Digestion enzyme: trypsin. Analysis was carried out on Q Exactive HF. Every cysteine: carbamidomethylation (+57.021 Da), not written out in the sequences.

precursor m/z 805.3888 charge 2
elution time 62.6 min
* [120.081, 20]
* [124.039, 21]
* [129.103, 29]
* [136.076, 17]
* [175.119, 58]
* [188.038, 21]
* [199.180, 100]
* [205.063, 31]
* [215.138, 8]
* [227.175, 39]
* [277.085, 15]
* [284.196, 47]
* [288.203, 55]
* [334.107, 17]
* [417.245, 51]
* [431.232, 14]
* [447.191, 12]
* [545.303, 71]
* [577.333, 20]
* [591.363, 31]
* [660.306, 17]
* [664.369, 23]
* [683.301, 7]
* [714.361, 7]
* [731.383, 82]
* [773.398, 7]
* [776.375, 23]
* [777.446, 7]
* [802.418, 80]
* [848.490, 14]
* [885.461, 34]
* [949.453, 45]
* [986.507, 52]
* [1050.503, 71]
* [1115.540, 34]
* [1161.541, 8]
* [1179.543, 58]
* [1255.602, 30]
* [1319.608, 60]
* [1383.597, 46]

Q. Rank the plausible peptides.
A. LLGM[Oxidation]ETM[Oxidation]AWQEIR (prob. 0.99)

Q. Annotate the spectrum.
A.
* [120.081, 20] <n/a>
* [124.039, 21] <n/a>
* [129.103, 29] <n/a>
* [136.076, 17] <n/a>
* [175.119, 58] <y1>
* [188.038, 21] <n/a>
* [199.180, 100] <a2>
* [205.063, 31] <GM[Oxidation] internal>
* [215.138, 8] <n/a>
* [227.175, 39] <b2>
* [277.085, 15] <M[Oxidation]E internal>
* [284.196, 47] <b3>
* [288.203, 55] <y2>
* [334.107, 17] <GM[Oxidation]E internal>
* [417.245, 51] <y3>
* [431.232, 14] <b4>
* [447.191, 12] <LGM[Oxidation]E internal>
* [545.303, 71] <y4>
* [577.333, 20] <n/a>
* [591.363, 31] <n/a>
* [660.306, 17] <n/a>
* [664.369, 23] <n/a>
* [683.301, 7] <y11-H2O++>
* [714.361, 7] <y5-NH3>
* [731.383, 82] <y5>
* [773.398, 7] <n/a>
* [776.375, 23] <n/a>
* [777.446, 7] <n/a>
* [802.418, 80] <y6>
* [848.490, 14] <n/a>
* [885.461, 34] <y7-CH4SO>
* [949.453, 45] <y7>
* [986.507, 52] <y8-CH4SO>
* [1050.503, 71] <y8>
* [1115.540, 34] <y9-CH4SO>
* [1161.541, 8] <y9-H2O>
* [1179.543, 58] <y9>
* [1255.602, 30] <n/a>
* [1319.608, 60] <y11-CH4SO>
* [1383.597, 46] <y11>
Probably mixed in: LEDM[Oxidation]EQALSPSVFK/2 at m/z 805.39, with 577.333 y5; 664.369 y6; 777.446 y7; 848.490 y8